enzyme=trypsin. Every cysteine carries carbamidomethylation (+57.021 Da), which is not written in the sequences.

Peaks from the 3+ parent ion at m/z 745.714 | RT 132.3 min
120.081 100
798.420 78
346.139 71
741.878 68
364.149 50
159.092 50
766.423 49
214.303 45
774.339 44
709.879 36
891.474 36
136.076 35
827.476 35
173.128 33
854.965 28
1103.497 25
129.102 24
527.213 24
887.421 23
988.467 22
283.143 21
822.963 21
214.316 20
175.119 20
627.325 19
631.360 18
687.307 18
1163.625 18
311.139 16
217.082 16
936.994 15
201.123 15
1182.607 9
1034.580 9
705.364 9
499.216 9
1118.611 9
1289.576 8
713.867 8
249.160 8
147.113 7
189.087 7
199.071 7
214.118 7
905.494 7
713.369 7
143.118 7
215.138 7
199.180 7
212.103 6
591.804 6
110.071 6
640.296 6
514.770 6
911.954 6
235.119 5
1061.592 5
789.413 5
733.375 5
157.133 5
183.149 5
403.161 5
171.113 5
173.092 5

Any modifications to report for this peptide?
Yes, the following: oxidation on M18.

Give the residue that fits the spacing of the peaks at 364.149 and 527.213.
A residue mass of 163.063, that of tyrosine (Y), matches the observed gap of 163.064.

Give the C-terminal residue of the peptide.
Arginine, written R.

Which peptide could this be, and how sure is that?
DTFYIIGTAAGPHPYPLM[+15.9949]VR
P(correct): 99%

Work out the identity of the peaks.
immonium H (110.07), immonium F (120.08), immonium Y (136.08), internal IG-28 (143.12), internal IG (171.11), internal TA (173.09), y1 (175.12), a2 (189.09), b2-18 (199.07), b2 (217.08), internal PH (235.12), internal FY-28 (283.14), internal FY (311.14), b3-18 (346.14), b3 (364.15), a4 (499.22), y8(2+) (514.77), b4 (527.21), y10(2+) (591.80), y11(2+) (627.33), y5 (631.36), b5 (640.30), y14-64(2+) (709.88), y13(2+) (713.37), y13(2+)+i (713.87), y14(2+) (741.88), y15-64(2+) (766.42), y15-18(2+) (789.41), y15(2+) (798.42), y16-64(2+) (822.96), y7-64 (827.48), y16(2+) (854.97), y7 (891.47), y9-64 (1061.59), y10-64 (1118.61), y10 (1182.61)